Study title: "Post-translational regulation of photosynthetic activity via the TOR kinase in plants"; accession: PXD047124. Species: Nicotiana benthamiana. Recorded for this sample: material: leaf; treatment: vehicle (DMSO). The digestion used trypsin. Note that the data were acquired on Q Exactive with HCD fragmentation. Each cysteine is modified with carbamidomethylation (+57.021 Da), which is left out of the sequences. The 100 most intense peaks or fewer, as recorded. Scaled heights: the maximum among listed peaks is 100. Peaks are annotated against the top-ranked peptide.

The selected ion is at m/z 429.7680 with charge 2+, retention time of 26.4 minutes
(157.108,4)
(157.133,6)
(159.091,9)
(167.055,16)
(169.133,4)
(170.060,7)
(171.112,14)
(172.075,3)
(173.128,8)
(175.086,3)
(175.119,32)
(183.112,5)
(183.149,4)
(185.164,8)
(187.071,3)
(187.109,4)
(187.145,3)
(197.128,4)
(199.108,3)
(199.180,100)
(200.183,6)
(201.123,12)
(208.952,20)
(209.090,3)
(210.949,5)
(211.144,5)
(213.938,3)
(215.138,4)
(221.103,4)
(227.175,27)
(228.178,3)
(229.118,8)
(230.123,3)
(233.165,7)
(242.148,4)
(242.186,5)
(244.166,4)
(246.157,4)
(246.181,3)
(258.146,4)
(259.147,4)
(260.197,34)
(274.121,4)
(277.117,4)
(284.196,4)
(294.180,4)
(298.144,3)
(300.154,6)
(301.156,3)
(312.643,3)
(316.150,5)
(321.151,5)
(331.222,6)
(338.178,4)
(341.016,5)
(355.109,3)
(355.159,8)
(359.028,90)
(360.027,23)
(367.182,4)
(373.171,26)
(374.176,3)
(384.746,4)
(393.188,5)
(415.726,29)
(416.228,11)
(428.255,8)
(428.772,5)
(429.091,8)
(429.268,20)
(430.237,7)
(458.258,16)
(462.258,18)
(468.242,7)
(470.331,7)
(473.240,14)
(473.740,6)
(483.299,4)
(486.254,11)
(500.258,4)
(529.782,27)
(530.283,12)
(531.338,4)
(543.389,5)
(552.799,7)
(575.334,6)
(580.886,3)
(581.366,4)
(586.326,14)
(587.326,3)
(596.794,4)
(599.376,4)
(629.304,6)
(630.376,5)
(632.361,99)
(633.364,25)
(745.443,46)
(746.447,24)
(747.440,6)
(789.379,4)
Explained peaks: a2 (199.180) | y6 (632.361) | y7 (745.443) | y2 (260.197) | b2 (227.175) | GISD internal (373.171) | y6 isotope (633.364) | y7 isotope (746.447) | y4 (462.258) | a2 isotope (200.183) | y5 (575.334) | ISD internal (316.150) | y2-H2O (242.186) | b3 (284.196) | GIS internal (258.146) | b2 isotope (228.178) | GISD internal isotope (374.176)
Candidates: {"LLGISDIK": "95%"}
Modified residues: none | Calculated mass: 857.5222 Da | Matched intensity: 39% | Measured neutral mass: 857.521 Da